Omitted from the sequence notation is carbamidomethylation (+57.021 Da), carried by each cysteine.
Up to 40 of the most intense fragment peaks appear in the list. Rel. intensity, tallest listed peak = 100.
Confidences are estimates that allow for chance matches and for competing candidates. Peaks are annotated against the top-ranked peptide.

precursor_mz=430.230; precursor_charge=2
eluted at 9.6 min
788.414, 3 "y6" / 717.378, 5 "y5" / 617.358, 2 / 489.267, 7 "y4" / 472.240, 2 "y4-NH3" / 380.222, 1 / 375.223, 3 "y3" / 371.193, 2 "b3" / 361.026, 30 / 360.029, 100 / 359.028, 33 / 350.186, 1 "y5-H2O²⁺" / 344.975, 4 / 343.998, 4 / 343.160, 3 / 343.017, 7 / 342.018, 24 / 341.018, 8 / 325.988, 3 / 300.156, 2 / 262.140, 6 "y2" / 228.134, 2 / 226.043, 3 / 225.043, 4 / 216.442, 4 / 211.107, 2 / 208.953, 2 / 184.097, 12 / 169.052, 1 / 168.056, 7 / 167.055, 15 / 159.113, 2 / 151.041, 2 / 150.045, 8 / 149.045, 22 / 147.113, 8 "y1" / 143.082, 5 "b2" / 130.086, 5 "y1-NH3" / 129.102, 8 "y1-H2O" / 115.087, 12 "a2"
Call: AAK(+100.02)NLDK
Reliability: fairly confident, 90%
Modified residues: succinylation on K3
Formula: C36H62N10O14
Monoisotopic mass: 858.4447 Da
Share of listed intensity explained: 18%
Bond coverage: 6 of 6
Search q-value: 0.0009
Protein: Aspartate aminotransferase, mitochondrial (Got2, P05202)
Position in protein: 88-94
Taxon: Mus musculus
Observed mass: 858.445 Da

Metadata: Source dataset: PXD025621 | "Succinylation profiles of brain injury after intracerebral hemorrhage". The sample originates from Mus musculus. Recorded for this sample: strain: C57BL/6; material: brain tissue; treatment: sham (saline injection); time: 3 days after surgery; extract: succinyllysine-enriched peptides. The enzyme used for digestion was trypsin. Acquired on Q Exactive HF with HCD.